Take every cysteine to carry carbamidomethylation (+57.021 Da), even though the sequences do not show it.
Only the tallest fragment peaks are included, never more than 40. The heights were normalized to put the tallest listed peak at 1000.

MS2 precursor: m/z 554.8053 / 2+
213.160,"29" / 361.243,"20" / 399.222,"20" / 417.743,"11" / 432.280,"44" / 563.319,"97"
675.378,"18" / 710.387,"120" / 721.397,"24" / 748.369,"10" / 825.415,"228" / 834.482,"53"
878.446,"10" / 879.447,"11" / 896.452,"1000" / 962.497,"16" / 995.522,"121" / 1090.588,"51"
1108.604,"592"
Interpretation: LVADFMAK[hydroxyisobutyryl]K
Confidence in the match: high
Modified residues: hydroxyisobutyrylation on K8 | Molecular formula: C51H85N11O14S | Error: -3.4 ppm | Share of listed intensity explained: 93% | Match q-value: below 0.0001 | Source protein: Alcohol dehydrogenase 1 (Adh1, P00329) | Position in protein: 332-340 | Organism: Mus musculus
Fragment assignments:
  896.452 y7
  1108.604 parent
  825.415 y6
  995.522 y8
  710.387 y5
  563.319 y4
  432.280 y3
  213.160 b2
  361.243 y2
  399.222 b4
  962.497 b8
  748.369 b7
  878.446 y7-H2O

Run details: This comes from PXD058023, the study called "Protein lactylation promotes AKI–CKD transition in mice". Species: Mus musculus. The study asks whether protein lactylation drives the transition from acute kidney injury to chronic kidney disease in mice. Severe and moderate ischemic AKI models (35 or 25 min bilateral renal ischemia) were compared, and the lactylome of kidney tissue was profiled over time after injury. Recorded for this sample: material: kidney. The protein sample was treated with trypsin for digestion. MS instrument: timsTOF Pro. These are deconvoluted peaks, so an ion of higher charge, the precursor included, can appear at its 1+ m/z.